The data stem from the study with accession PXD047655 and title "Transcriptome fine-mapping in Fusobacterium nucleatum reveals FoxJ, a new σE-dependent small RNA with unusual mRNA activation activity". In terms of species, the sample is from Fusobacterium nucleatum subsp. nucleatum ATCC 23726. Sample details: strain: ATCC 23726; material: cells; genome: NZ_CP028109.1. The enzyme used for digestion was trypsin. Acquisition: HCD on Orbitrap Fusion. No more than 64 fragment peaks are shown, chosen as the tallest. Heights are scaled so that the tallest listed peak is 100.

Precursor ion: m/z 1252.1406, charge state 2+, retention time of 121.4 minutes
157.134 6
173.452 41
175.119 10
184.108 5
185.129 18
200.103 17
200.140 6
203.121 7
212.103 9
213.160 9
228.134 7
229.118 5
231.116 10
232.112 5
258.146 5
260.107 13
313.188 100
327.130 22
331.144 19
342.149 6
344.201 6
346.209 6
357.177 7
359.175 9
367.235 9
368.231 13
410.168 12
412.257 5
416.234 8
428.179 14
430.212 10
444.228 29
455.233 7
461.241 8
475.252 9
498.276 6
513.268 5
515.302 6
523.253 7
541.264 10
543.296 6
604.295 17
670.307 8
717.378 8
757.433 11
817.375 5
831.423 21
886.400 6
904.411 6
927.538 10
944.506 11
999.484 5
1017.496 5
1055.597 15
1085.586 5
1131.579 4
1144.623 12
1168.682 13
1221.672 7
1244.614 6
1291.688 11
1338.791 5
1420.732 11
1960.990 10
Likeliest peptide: LAQMVPNDTIEFSLINIEEAQK
ID confidence: very high, 99%
Modifications: none | Chemical formula: C110H179N27O37S | Mass error: -0.4 ppm | Explained intensity: 54% | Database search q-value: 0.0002 | Protein: Biotin-dependent carboxylase domain protein (HMPREF0397_1183, D5RD98) | Order not fixed by the main ion series: L1-A2, P6-I10, S13-L14, A20-K22
Interpreted peaks: 157.134 -> a2 | 185.129 -> b2 | 258.146 -> y2-NH3 | 313.188 -> b3 | 327.130 -> internal PND | 331.144 -> internal AQM | 346.209 -> y3 | 357.177 -> internal NIE | 359.175 -> internal QMV | 416.234 -> a4 | 428.179 -> internal PNDT | 430.212 -> internal AQMV | 444.228 -> b4 | 475.252 -> y4 | 515.302 -> a5 | 541.264 -> internal PNDTI | 543.296 -> b5 | 604.295 -> y5 | 670.307 -> internal PNDTIE | 717.378 -> y6 | 831.423 -> y7 | 944.506 -> y8 | 1144.623 -> y10 | 1291.688 -> y11 | 1420.732 -> y12 | 1960.990 -> y17